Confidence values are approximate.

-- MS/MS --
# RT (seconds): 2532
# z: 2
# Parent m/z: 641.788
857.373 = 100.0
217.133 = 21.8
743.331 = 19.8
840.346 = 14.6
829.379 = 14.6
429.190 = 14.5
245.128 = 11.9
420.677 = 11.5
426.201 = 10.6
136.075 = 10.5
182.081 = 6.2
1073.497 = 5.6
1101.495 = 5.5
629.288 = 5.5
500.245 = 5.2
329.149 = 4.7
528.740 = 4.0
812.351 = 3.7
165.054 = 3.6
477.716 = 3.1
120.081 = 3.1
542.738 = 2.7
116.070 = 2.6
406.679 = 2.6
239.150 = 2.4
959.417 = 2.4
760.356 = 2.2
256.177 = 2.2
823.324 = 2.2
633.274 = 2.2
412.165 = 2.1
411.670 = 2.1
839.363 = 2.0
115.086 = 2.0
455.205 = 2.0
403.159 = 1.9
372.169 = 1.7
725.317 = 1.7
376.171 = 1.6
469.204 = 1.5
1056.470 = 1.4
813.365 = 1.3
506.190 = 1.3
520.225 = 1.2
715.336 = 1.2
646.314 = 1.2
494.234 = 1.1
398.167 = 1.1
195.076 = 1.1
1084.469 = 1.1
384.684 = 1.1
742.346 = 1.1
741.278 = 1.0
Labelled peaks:
182.081	y_1+ +Y
329.149	y_2+ +F
426.201	y_3+ +P
256.177	b_2+ +VR
500.245	b_4+ +ED
629.288	b_5+ +E
743.331	b_6+ +N
372.169	b_6++
857.373	b_7+ +N
429.190	b_7++
477.716	b_8++ +P
1101.495	b_9+ +F
239.150	b_2-NH3+
725.317	b_6-H2O+
839.363	b_7-H2O+
840.346	b_7-NH3+
420.677	b_7-NH3++
469.204	b_8-NH3++
1084.469	b_9-NH3+
542.738	b_9-NH3++
715.336	a_6+
829.379	a_7+
1073.497	a_9+
633.274	precursor-NH3++
217.133	internal PF-CO
245.128	internal PF
120.081	immonium F
136.075	immonium Y
Match: VREDENNPFY
Certainty: 0.99
Elemental formula: C56H79N15O20 | Theoretical neutral mass: 1281.5626 Da | Intensity explained: 86% | Backbone bonds with an ion: 7 of 9 | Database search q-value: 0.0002 | Neutral mass: 1281.561 Da | Specificity: one end was not made by the enzyme

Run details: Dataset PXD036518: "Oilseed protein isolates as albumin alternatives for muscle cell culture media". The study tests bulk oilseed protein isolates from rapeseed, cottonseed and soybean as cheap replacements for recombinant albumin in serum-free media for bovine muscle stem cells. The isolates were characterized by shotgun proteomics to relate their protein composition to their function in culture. Experimental condition: organism: Glycine max; material: soybean protein isolate; extract: alkaline extraction, acid precipitation, soluble at pH 7.2, ultrafiltration 3 kDa. The protease here was trypsin. Recorded with HCD fragmentation (instrument: Orbitrap Exploris 480).